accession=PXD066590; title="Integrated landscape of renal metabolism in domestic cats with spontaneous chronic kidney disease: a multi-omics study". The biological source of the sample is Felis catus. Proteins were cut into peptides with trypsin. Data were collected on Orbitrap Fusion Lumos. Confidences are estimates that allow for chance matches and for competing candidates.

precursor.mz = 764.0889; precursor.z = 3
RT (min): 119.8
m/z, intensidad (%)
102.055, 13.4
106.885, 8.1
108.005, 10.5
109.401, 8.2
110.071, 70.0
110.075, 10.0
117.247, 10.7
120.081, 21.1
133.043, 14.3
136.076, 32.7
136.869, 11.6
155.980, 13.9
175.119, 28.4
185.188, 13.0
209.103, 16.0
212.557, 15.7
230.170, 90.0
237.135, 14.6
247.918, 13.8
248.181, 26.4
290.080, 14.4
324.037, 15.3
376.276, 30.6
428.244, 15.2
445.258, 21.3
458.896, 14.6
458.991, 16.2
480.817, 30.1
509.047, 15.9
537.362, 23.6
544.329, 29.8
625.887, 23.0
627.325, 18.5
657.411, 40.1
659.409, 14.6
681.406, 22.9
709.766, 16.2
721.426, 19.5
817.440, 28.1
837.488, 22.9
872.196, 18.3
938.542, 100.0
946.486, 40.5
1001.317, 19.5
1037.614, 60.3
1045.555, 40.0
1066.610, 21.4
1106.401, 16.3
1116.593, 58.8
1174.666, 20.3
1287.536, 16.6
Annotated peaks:
  175.119 y(1) +R
  837.488 y(8)
  938.542 y(9) +T
  1037.614 y(10) +V
  1174.666 y(11) +H
  445.258 b(2) +[TMT6plex]-SQ
  544.329 b(3) +V
  657.411 b(4) +I
  817.440 b(5) +C[Carbamidomethyl]
  946.486 b(6) +E
  1045.555 b(7) +V
  1116.593 b(8) +A
  627.325 b(9) 2+ +H
  209.103 internal AH
  237.135 internal HV
  290.080 internal C[Carbamidomethyl]E
  102.055 immonium E
  110.071 immonium H
  133.043 immonium C(cam)
  230.170 tag ion
Putative IDs:
- [TMT6plex]-SQVIC[Carbamidomethyl]EVAHVTLQGGPPLR (confidence 0.99)
Mods: a TMT 6/10/11-plex tag on the N-terminus and carbamidomethylation on C5
Elemental formula: C97[13C]4H169N28[15N]O29S
Monoisotopic mass: 2289.2466 Da
Precursor mass error: -0.8 ppm
Share of listed intensity explained: 58%
Bond coverage: 11 of 18
Residues whose order the peaks leave open: S1-Q2, L12-L18